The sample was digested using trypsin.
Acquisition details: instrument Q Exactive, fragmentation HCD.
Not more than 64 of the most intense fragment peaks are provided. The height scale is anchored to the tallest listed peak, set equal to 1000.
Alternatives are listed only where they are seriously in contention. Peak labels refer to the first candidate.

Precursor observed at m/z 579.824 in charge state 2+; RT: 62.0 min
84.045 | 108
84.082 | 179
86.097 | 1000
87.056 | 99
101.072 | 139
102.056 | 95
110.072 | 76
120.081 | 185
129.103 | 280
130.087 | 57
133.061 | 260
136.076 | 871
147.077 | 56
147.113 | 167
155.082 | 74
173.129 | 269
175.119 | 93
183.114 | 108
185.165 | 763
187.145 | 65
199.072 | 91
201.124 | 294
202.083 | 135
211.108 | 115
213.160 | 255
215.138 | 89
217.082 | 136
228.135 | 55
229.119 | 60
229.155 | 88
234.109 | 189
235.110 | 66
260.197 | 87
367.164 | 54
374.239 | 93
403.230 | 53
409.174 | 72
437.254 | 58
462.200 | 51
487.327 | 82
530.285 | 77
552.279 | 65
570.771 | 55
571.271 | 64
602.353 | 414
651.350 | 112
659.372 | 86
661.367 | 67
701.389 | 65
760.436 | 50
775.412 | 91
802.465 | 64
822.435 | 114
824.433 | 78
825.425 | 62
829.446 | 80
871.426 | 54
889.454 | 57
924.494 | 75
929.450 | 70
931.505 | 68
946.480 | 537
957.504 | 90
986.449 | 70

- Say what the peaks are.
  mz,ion
84.045,Q-NH3 immonium
84.082,K-NH3 immonium
86.097,L/I immonium
87.056,N immonium
101.072,Q immonium
129.103,y1-H2O
130.087,y1-NH3
147.113,y1
185.165,a2
213.160,b2
260.197,y2
374.239,y3
487.327,y4
530.285,y9(2+)
775.412,y6
889.454,y7
929.450,y8-NH3
946.480,y8

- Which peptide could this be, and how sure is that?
  VLGNC[Carbamidomethyl]QLNLK [very high, 99%]

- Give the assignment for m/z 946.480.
  Ion: y8. m/z: 946.480. Corresponds to the last 8 residues (GNCQLNLK), charge 1+.

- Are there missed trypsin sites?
  No, none.